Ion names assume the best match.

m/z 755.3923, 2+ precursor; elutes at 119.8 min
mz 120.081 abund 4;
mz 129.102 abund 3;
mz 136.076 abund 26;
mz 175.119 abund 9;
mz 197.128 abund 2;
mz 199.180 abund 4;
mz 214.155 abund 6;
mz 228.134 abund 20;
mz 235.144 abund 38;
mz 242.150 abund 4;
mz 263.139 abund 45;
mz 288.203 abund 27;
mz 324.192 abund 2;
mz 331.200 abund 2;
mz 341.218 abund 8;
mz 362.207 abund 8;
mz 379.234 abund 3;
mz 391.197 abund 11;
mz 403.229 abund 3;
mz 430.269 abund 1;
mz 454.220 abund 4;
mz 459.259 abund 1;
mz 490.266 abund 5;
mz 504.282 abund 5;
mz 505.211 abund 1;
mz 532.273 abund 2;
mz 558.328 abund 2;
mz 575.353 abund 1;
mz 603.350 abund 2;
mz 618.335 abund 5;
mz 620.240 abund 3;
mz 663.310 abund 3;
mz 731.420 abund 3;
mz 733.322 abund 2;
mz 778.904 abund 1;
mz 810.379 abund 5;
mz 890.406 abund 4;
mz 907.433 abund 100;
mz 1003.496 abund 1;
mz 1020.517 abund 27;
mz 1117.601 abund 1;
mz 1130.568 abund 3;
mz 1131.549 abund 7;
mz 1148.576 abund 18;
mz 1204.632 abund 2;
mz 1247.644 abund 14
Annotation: 907.433 y7, 263.139 b2, 235.144 a2, 288.203 y2, 1020.517 y8, 136.076 imm. Y, 228.134 internal-VQ, 1148.576 y9, 1247.644 y10, 391.197 internal-YVQ, 175.119 y1, 341.218 internal-VQL, 362.207 b3, 1131.549 y9-NH3, 214.155 internal-QL-CO, 490.266 b4, 810.379 y6, 504.282 internal-YVQL, 242.150 internal-QL, 454.220 y7++, 890.406 y7-NH3, 120.081 imm. F, 663.310 y5, 1130.568 y9-H2O, 403.229 y3, 620.240 internal-PFMED, 603.350 b5, 733.322 internal-PFMEDL, 532.273 y4, 575.353 a5, 505.211 internal-PFME, 1003.496 y8-NH3
Plausible peptides:
1. VYVQLPFMEDLR (confidence 99%)
Monoisotopic mass: 1508.7697 Da
Intensity explained: 93%
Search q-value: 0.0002
From protein: X-ray repair cross-complementing protein 5 (XRCC5, P13010)
Protein's organism: Homo sapiens
Peptide ends: one end was not made by the enzyme
Order not fixed by the main ion series: V1-Y2

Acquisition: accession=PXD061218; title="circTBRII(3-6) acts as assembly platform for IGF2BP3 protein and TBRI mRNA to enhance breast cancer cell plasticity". This sample is of Homo sapiens origin. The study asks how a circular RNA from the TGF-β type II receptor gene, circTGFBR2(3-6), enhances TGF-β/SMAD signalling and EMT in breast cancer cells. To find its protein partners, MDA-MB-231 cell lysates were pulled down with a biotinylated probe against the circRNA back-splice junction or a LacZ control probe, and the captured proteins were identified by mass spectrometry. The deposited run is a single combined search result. Sample details: strain: MDA-MB-231; material: cell lysate; extract: RNA pull-down with biotinylated antisense probe, on-bead tryptic digest. The protease here was trypsin. For these measurements the instrument was Orbitrap Exploris 480 and fragmentation was done by HCD.